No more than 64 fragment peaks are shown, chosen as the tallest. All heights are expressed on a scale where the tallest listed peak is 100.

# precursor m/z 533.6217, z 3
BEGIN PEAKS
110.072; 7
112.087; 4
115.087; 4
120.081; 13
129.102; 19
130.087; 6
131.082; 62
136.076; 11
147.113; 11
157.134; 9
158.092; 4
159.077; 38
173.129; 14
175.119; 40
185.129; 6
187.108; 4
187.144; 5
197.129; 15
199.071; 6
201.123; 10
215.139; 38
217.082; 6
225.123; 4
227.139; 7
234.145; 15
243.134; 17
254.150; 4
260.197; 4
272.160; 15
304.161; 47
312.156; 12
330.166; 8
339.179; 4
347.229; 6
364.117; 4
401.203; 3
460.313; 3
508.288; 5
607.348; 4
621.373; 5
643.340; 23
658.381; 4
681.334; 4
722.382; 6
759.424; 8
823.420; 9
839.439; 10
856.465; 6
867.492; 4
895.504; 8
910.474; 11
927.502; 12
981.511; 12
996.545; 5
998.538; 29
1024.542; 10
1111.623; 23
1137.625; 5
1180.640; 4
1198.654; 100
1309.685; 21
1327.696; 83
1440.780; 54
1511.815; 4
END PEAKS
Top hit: SALESLAAGRPLEER
Est. probability: 99%
Modified residues: none | Formula: C67H115N21O24 | Calculated monoisotopic mass: 1597.8424 Da | Precursor error: +0.6 ppm | Intensity explained: 78% | Backbone bonds with an ion: 11 of 14 | Protein: Solute carrier family 12 member 9 (LOC118280571, A0A9R0DXR0) | Residues: 805-819 | Organism: Spodoptera frugiperda | Precursor neutral mass: 1597.843 Da | Stretches of unproven order: G9-R10, P11-E13
Explained peaks: y1 (175.119), y2 (304.161), y5 (643.340), y7 (856.465), y8 (927.502), y9 (998.538), y10 (1111.623), y11 (1198.654), y12 (1327.696), y13 (1440.780), y14 (1511.815), b2 (159.077), b3 (272.160), b4 (401.203), y1-17 (158.092), y7-17 (839.439), y8-17 (910.474), y9-17 (981.511), y11-18 (1180.640), y12-18 (1309.685), b3-18 (254.150), a2 (131.082), AL-28 internal (157.134), SL-28 internal (173.129), AL internal (185.129), ES-18 internal (199.071), SL internal (201.123), LE-28 internal (215.139), ES internal (217.082), LE-18 internal (225.123), LE internal (243.134), LES-18 internal (312.156), LES internal (330.166), Imm-R-17 (112.087)

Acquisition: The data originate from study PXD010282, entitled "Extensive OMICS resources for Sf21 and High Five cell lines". Species in the dataset: Spodoptera frugiperda and Trichoplusia ni. The sample: strain: Sf21; material: cells; extract: tryptic peptides, high pH reversed-phase prefractionated; method: MaxQuant Andromeda peak list, HCD FTMS. Digestion enzyme: trypsin. Fragment peaks have been charge-reduced to 1+ wherever their charge could be determined.